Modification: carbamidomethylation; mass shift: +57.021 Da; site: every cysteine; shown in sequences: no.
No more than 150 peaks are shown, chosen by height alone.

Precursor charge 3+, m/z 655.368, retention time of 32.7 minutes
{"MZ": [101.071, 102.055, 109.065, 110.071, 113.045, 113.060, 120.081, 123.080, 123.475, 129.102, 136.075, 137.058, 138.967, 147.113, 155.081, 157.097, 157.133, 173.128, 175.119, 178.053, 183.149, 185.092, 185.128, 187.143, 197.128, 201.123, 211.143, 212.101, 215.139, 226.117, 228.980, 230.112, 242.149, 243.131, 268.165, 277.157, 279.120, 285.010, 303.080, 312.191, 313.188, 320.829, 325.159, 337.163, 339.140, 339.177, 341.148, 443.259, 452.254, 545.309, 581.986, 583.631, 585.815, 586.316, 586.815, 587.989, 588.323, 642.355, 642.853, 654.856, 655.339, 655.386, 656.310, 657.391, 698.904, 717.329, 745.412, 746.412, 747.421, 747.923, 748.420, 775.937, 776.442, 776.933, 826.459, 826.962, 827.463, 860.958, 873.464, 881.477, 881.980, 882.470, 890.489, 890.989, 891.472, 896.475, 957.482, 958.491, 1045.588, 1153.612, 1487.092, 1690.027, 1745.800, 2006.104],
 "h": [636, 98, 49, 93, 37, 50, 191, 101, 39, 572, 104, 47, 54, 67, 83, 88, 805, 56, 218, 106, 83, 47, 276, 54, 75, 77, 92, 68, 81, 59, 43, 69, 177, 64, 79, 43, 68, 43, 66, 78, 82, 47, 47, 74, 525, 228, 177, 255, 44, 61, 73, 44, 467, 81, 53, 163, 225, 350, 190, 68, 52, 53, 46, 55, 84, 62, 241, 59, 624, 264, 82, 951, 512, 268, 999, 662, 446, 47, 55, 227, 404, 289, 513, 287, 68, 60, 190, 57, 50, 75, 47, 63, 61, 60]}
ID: ALQTGPLLGRPDSLELQR
Confidence: 0.99
Mods: none
Calculated monoisotopic mass: 1963.0851 Da
Share of listed intensity explained: 64%
Bonds covered: 10 of 17
Source protein: Radial spoke head protein 3 homolog (RSPH3, Q86UC2)
Residues: 204-221
Organism: Homo sapiens
Neutral mass: 1963.082 Da
Residues whose order the peaks leave open: A1-L2, G9-D12, S13-L14, E15-Q17
Assignments: 101.071 -> immonium Q, 102.055 -> immonium E, 155.081 -> GP internal, 157.133 -> a2, 173.128 -> SL-CO internal, 175.119 -> y1, 183.149 -> PL-CO internal, 185.128 -> b2, 201.123 -> SL internal, 211.143 -> PL internal, 212.101 -> QT-H2O internal, 230.112 -> QT internal, 242.149 -> LQ internal, 268.165 -> GPL internal, 313.188 -> b3, 545.309 -> y4, 585.815 -> y10^2+, 586.316 -> y10^2+ isotope, 586.815 -> y10^2+ 2nd isotope, 642.355 -> y11^2+, 642.853 -> y11^2+ isotope, 698.904 -> y12^2+, 745.412 -> y6, 746.412 -> y6 isotope, 747.421 -> y13^2+, 747.923 -> y13^2+ isotope, 748.420 -> y13^2+ 2nd isotope, 775.937 -> y14^2+, 776.442 -> y14^2+ isotope, 826.459 -> y15^2+, 826.962 -> y15^2+ isotope, 827.463 -> y15^2+ 2nd isotope, 881.477 -> y16-H2O^2+, 881.980 -> y16-NH3^2+, 890.489 -> y16^2+, 890.989 -> y16^2+ isotope

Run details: Origin (species): Homo sapiens. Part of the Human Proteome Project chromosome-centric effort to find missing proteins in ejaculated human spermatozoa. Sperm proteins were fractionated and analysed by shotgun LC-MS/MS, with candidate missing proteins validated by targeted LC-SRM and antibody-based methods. Experimental condition: material: ejaculated spermatozoa. Ion dissociation was performed by HCD.